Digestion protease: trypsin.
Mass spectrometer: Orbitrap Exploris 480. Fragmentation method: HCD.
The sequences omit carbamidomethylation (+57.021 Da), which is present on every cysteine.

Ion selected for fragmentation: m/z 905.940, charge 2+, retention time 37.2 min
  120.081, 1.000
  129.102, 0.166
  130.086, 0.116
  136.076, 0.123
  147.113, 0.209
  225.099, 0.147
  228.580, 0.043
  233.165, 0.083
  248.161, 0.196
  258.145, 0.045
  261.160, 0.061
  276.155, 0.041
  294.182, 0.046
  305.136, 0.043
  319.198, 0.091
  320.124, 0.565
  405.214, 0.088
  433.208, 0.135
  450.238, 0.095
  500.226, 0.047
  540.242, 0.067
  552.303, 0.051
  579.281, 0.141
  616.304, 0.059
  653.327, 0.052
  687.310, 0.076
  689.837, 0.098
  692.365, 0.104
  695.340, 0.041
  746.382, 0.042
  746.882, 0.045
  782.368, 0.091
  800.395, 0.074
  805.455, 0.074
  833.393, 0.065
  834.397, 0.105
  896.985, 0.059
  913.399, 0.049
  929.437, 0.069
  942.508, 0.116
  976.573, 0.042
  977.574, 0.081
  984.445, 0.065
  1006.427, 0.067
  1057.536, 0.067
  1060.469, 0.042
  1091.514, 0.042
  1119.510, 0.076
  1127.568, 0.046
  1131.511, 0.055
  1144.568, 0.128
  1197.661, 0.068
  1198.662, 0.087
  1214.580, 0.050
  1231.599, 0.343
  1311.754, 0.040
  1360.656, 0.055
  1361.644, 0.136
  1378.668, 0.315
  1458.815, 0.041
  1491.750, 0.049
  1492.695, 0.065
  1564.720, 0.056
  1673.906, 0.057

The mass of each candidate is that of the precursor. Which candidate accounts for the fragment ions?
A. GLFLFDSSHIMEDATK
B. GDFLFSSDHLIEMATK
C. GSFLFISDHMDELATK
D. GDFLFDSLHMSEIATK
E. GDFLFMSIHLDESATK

Answer: B
b and y ions with a match: 5 for A, 22 for B, 6 for C, 13 for D and 13 for E.

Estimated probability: 0.99
Ions assigned:
ion	m/z
imm F	120.081
y1-H2O	129.102
y1-NH3	130.086
y1	147.113
int(FL-CO)	233.165
y2	248.161
int(FL)	261.160
y3	319.198
b3	320.124
a4	405.214
b4	433.208
y4	450.238
y5	579.281
y11++	616.304
y12++	689.837
y6	692.365
y13++	746.382
y13++ 13C	746.882
b14++	782.368
y7	805.455
y8	942.508
b9	1006.427
y9	1057.536
a10	1091.514
b10	1119.510
y10	1144.568
b11-H2O	1214.580
y11	1231.599
y12-H2O	1360.656
b12	1361.644
y12	1378.668
y13	1491.750
Another precursor seems to contribute: HSQFIGYPITLYLEK (2+, m/z 904.98): b2 225.099, y2 276.155, b4 500.226, y4 552.303, b7 833.393, y8 976.573